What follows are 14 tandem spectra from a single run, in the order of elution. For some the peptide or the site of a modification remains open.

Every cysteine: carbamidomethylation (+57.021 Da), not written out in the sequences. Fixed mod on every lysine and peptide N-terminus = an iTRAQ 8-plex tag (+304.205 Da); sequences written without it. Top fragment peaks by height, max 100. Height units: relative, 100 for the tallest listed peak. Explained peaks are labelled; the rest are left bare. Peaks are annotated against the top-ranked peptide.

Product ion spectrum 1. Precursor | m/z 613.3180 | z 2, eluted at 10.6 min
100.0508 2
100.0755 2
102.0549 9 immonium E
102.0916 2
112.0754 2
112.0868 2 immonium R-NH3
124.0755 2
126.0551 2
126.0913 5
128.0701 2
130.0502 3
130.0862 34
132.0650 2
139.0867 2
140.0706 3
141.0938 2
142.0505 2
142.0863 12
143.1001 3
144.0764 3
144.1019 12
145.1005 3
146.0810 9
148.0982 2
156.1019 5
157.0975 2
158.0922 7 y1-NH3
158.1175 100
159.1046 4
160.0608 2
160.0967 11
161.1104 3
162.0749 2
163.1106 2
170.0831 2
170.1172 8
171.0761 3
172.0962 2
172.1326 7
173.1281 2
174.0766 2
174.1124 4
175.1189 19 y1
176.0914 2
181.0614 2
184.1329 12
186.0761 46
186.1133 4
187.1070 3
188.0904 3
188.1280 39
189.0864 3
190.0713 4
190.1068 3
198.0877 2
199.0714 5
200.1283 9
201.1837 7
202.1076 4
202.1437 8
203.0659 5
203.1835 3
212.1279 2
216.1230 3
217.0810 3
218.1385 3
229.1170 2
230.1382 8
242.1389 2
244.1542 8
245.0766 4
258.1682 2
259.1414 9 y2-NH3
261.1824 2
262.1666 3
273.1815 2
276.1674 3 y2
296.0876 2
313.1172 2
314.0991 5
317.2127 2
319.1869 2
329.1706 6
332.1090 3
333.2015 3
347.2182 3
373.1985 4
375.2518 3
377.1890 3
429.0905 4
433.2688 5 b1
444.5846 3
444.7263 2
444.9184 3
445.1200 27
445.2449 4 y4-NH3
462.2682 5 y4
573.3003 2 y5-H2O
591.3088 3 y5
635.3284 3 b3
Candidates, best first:
- QSDESVTR (0.90)

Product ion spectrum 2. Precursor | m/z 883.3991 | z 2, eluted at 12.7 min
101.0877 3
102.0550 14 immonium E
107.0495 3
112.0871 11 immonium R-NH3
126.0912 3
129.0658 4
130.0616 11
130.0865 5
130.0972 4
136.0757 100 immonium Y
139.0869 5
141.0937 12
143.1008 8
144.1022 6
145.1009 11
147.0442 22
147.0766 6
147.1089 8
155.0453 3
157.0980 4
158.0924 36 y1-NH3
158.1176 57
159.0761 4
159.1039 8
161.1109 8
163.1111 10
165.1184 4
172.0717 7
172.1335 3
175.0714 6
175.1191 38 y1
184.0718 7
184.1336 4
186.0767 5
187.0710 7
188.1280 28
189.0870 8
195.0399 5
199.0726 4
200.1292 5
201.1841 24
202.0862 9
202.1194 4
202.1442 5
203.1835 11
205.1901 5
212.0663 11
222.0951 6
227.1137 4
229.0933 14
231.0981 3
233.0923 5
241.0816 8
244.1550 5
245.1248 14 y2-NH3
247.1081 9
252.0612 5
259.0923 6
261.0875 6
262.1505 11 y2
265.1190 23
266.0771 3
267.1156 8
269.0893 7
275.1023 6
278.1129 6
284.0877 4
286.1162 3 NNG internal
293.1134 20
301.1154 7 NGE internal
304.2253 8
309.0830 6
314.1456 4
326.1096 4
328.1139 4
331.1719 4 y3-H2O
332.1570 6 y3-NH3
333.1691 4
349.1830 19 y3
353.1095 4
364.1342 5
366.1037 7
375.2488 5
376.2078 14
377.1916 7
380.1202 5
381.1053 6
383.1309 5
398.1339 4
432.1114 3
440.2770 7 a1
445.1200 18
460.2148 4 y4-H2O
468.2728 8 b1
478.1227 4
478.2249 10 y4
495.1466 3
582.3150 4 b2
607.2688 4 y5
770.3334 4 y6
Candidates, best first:
- YNNNGEYEESSR (0.99)

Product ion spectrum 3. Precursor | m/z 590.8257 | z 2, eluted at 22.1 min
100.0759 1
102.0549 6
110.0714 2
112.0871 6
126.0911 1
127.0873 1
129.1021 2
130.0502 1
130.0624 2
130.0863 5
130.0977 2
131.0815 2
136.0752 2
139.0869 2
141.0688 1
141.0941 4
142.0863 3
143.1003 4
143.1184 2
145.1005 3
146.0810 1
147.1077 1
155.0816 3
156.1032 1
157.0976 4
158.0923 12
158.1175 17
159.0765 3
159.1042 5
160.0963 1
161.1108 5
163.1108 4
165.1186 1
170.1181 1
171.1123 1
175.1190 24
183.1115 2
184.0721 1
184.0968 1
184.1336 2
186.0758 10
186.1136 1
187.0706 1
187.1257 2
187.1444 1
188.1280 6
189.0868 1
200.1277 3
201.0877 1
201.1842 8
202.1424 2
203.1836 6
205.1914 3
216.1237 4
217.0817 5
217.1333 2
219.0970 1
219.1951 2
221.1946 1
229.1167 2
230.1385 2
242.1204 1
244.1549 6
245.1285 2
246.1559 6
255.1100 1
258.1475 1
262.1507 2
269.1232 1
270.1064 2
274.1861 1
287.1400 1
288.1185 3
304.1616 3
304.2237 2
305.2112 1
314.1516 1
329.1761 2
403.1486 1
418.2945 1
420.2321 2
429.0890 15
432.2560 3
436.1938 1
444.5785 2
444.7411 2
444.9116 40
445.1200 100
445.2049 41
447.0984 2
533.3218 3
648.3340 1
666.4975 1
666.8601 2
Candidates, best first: none found

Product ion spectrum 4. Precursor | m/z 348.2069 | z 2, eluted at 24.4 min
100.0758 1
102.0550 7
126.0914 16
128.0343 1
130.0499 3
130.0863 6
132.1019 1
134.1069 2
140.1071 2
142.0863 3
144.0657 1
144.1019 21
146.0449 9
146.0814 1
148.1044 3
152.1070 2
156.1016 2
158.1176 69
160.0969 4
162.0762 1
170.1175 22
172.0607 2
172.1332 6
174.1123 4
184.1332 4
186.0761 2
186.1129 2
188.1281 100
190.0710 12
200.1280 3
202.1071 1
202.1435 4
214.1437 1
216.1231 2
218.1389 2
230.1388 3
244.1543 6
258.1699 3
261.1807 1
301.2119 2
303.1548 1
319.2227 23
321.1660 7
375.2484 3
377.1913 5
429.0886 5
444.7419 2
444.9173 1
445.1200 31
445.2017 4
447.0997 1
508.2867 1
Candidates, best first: no confident match

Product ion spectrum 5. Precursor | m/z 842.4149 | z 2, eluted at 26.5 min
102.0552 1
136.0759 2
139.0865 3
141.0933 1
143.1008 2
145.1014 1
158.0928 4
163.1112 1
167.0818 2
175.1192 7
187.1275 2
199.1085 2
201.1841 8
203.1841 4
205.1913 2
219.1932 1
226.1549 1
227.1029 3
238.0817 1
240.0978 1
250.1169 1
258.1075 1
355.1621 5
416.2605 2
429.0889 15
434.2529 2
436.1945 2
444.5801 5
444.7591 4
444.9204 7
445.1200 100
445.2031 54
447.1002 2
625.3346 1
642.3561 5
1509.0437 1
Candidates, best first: unidentified

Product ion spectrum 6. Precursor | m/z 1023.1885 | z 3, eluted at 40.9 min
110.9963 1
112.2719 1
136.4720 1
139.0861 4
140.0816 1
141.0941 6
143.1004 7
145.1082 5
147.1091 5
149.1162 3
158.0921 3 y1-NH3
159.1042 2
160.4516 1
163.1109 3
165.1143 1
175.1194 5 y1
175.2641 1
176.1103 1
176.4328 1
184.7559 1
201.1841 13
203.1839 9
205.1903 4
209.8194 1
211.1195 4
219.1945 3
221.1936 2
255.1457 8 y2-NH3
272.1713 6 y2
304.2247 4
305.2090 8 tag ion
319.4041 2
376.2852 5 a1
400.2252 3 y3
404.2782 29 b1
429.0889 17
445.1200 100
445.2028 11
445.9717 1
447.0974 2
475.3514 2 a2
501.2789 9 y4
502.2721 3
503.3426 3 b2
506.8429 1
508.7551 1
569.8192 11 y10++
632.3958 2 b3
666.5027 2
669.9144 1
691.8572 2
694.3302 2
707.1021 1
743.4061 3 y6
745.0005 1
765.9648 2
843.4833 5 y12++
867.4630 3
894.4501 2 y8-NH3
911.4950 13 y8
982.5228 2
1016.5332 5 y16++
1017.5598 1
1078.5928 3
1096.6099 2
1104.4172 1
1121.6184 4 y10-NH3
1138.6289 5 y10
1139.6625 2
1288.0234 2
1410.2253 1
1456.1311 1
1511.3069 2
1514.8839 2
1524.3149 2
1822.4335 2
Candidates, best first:
- VVECEDGSSDKDARPALETQPR (0.99)

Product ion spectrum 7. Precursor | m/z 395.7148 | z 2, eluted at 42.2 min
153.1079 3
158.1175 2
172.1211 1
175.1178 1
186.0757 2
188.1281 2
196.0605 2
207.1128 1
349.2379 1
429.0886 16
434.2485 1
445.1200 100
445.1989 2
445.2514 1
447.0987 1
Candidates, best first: no reliable match

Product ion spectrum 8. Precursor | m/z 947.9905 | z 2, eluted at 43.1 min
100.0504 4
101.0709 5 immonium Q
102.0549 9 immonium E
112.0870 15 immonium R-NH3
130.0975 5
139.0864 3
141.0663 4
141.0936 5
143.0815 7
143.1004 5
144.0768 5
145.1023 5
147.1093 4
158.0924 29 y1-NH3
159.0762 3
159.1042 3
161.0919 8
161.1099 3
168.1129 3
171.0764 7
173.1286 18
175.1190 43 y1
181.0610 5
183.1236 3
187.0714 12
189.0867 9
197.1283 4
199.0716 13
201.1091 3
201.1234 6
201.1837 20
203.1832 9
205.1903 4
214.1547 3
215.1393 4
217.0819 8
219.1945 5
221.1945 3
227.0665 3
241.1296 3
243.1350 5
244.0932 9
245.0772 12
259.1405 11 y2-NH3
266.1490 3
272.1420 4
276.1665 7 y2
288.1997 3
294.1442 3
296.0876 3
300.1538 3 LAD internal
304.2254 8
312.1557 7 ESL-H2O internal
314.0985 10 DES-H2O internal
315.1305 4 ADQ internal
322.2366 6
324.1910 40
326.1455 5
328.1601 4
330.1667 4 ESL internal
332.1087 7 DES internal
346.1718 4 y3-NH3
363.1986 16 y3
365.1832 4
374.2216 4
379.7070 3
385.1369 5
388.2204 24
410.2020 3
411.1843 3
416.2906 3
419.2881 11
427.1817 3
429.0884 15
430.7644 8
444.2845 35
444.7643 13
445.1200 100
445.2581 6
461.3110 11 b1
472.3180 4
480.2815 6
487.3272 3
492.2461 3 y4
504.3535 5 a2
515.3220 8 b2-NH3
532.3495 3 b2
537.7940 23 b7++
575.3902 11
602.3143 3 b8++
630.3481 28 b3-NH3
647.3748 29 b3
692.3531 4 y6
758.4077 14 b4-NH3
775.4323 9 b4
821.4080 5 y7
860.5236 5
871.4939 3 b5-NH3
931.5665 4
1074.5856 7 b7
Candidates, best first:
- RADQLADESLESTR (0.99)

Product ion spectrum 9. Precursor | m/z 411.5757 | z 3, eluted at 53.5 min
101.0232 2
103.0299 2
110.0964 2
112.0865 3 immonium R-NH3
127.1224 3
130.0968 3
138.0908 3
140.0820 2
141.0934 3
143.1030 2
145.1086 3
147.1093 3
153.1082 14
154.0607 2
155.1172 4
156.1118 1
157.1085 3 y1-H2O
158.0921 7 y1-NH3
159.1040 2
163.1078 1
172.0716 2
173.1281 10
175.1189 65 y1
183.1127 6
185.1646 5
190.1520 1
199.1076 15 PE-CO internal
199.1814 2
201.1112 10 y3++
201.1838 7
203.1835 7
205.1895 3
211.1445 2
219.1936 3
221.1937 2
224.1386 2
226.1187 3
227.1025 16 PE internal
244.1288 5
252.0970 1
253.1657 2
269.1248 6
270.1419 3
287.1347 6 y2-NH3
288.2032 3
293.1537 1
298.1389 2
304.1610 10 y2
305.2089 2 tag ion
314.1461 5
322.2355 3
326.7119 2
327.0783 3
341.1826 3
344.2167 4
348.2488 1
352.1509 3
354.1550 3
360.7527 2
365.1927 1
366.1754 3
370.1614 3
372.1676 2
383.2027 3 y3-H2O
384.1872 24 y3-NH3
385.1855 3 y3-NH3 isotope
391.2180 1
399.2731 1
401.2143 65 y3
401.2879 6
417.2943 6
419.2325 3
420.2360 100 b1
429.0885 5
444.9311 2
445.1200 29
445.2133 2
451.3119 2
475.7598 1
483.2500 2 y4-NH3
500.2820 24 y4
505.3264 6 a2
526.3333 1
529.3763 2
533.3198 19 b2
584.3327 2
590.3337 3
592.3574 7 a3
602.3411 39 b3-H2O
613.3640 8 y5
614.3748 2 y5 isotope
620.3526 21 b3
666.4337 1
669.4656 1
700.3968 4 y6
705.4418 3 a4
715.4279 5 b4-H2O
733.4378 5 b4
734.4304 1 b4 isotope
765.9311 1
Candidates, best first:
- DLSLVPER (0.99)

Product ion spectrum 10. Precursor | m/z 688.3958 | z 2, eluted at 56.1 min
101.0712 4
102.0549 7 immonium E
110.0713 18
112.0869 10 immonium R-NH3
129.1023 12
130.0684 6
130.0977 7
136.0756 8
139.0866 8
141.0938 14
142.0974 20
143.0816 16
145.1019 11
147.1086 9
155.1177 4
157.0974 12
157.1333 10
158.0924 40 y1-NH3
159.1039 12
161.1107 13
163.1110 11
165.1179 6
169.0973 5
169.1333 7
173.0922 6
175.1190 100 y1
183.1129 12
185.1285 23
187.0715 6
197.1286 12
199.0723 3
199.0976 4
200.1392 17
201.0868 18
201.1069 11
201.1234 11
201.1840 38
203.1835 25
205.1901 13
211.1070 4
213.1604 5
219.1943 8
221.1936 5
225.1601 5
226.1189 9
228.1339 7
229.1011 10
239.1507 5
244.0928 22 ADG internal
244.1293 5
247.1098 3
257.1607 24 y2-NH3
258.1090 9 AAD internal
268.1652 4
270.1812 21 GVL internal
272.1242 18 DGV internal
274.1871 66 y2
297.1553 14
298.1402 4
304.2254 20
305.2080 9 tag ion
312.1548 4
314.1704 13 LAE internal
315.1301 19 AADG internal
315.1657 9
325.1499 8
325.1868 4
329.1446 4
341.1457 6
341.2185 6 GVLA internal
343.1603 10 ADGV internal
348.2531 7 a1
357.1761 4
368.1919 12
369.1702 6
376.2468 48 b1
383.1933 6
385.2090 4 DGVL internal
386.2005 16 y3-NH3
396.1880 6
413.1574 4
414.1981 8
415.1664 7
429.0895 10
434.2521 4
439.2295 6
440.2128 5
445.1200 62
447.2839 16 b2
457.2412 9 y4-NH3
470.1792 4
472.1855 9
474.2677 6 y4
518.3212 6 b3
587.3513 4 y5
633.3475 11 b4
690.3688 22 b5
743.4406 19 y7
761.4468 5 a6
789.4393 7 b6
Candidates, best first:
- AAADGVLAEVR (0.99)

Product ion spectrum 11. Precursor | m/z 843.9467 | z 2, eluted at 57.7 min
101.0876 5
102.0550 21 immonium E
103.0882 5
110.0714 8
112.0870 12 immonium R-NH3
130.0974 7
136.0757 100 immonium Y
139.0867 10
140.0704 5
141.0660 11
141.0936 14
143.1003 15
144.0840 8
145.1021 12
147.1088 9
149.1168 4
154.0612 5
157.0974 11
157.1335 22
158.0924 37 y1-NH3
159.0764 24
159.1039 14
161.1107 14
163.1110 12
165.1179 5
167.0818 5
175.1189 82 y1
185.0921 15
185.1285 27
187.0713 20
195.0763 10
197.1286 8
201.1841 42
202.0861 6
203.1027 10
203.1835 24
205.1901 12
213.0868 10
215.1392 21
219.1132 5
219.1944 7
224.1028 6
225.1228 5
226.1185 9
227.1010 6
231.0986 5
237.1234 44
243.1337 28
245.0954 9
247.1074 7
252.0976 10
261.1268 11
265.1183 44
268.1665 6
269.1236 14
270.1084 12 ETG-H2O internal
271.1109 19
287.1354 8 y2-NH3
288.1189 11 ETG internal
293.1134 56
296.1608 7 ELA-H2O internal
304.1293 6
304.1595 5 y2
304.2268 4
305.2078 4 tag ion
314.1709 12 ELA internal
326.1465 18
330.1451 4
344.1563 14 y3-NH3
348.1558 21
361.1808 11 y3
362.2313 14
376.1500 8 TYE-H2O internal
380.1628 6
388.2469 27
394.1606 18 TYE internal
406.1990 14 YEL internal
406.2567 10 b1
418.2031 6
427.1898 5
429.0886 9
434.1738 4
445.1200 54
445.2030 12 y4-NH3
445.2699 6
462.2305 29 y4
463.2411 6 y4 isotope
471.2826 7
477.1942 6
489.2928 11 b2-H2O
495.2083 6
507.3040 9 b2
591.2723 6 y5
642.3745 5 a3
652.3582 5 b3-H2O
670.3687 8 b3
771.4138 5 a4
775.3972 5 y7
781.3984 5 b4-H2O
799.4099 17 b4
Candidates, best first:
- TTYELALETGER (0.99)

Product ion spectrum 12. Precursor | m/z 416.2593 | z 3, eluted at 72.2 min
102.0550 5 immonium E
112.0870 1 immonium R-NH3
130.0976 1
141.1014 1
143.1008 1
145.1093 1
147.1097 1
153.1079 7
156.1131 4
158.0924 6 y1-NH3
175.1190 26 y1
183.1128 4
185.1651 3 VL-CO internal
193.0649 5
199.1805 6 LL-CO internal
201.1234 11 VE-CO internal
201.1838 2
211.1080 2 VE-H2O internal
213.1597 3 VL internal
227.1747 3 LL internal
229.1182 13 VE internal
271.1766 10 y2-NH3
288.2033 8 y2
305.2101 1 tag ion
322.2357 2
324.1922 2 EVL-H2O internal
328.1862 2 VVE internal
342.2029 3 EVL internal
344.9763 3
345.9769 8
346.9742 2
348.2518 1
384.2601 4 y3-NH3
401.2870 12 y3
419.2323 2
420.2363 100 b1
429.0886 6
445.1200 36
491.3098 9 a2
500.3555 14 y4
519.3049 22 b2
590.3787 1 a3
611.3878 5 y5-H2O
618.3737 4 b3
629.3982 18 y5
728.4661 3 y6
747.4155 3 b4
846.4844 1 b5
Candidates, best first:
- DVVEVLLR (0.99)

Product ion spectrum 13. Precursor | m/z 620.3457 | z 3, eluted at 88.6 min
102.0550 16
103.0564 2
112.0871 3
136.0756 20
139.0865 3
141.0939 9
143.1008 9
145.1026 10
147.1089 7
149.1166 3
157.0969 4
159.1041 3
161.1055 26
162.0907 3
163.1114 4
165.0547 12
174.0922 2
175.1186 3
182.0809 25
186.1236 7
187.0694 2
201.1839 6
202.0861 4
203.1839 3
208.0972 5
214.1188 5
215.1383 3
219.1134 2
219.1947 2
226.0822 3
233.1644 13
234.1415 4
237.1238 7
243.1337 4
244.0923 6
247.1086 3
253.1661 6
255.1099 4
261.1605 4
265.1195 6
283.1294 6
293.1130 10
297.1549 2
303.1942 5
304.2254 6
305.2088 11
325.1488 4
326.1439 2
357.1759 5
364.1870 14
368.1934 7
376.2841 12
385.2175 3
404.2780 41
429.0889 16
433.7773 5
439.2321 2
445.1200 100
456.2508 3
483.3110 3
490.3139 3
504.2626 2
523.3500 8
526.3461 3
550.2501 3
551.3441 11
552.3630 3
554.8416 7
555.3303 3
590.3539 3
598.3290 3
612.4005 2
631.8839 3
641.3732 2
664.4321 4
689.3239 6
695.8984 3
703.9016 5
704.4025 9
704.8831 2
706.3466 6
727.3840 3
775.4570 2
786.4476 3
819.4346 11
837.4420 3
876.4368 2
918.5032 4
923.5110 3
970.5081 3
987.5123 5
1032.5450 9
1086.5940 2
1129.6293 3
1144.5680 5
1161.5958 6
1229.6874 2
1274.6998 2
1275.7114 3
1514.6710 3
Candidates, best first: none found

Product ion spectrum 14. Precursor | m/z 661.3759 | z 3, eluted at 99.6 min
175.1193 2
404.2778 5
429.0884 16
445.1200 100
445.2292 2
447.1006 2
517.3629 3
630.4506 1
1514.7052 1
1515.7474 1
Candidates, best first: not identified

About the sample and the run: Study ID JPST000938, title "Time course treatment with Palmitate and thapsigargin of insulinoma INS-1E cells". Organism: Rattus rattus. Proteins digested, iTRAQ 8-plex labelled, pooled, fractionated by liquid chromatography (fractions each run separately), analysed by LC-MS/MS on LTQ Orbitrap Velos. Sample details: material: INS-1E insulinoma cells; strain: INS-1E. The proteins underwent trypsin digestion. Note that the data were acquired on LTQ Orbitrap Velos with HCD fragmentation.